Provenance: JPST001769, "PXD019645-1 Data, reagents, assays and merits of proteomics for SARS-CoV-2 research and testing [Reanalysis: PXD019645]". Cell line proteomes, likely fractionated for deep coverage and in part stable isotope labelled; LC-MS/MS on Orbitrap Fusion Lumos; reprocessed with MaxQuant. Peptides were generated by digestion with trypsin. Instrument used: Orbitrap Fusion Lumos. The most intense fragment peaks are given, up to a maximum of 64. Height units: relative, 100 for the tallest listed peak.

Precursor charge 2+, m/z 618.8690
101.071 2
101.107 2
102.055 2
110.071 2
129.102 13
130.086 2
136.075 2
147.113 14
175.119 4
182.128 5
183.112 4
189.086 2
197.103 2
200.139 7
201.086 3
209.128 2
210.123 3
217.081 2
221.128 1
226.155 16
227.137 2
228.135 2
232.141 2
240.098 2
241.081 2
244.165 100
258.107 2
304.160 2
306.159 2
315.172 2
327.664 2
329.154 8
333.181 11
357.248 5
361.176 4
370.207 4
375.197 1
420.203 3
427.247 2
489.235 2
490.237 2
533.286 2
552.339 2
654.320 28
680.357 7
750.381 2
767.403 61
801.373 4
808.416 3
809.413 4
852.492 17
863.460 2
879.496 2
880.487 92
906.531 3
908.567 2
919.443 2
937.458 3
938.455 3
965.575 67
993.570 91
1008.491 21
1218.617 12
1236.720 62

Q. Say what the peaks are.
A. 147.113 (y1 +K); 244.165 (y2 +P); 357.248 (y3 +I); 329.154 (b3 +GRD); 654.320 (b6 +PVE); 327.664 (b6 2+); 767.403 (b7 +I); 880.487 (b8 +L); 993.570 (b9 +I); 129.102 (y1-H2O); 130.086 (y1-NH3); 226.155 (y2-H2O); 227.137 (y2-NH3); 197.103 (b2-NH3); 750.381 (b7-NH3); 375.197 (b7-H2O 2+); 863.460 (b8-NH3); 852.492 (a8); 965.575 (a9); 1236.720 (precursor); 552.339 (internal-PVEIL); 101.107 (immonium K); 102.055 (immonium E)

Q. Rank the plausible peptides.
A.
- GRDPVEILIPK [99%]

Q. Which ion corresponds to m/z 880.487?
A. m/z 880.487 is labelled b8, which refers to the first 8 residues (GRDPVEIL), charge 1+.